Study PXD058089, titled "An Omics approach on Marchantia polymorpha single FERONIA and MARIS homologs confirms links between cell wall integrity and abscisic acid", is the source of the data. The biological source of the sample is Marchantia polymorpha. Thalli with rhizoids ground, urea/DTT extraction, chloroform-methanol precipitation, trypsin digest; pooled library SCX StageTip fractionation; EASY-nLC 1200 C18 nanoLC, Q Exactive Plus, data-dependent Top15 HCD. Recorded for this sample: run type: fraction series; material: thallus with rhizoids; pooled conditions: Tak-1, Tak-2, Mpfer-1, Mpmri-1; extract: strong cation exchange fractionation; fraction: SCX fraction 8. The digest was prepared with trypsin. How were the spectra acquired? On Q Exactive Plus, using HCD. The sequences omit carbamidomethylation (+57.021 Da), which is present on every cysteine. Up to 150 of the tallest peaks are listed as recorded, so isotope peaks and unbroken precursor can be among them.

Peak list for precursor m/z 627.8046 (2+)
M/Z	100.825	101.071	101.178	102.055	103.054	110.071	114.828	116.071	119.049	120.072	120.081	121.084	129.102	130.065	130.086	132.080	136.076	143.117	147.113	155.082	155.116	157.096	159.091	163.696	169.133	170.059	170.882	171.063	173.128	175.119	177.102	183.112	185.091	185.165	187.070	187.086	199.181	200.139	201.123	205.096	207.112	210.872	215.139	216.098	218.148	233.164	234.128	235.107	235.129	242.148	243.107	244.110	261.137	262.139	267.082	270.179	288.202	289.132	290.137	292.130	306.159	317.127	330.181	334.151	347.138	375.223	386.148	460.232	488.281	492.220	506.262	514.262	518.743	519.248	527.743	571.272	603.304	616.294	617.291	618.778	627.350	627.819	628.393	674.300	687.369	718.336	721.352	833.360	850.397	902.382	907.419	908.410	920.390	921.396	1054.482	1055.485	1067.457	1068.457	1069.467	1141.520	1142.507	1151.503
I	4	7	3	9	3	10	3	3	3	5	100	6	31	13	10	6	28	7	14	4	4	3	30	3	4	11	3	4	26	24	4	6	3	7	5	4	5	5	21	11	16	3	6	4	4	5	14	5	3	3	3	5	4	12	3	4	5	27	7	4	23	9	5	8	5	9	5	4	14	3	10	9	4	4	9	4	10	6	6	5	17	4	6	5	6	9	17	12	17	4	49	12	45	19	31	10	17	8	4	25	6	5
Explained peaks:
m/z 147.11: y1 +K
m/z 262.14: y2 +D
m/z 375.22: y3 +L
m/z 506.26: y4 +M
m/z 721.35: y6 +SQ
m/z 850.40: y7 +E
m/z 907.42: y8 +G
m/z 1054.48: y9 +F
m/z 527.74: y9^2+
m/z 1141.52: y10 +S
m/z 201.12: b2 +LS
m/z 129.10: y1-H2O
m/z 130.09: y1-NH3
m/z 617.29: y5-NH3
m/z 833.36: y7-NH3
m/z 518.74: y9-H2O^2+
m/z 183.11: b2-H2O
m/z 330.18: b3-H2O
m/z 173.13: a2
m/z 292.13: SFG internal
m/z 347.14: SQM internal
m/z 101.07: imm Q
m/z 102.06: imm E
m/z 120.08: imm F
m/z 121.08: imm F isotope
m/z 519.25: y9-H2O^2+ isotope
m/z 1055.49: y9 isotope
Best candidate: LSFGESQMLDK (confidence 99%)
Precursor error: -1.2 ppm; Share of listed intensity explained: 43%; Backbone bonds with an ion: 9 of 10; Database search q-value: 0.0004; Measured neutral mass: 1253.595 Da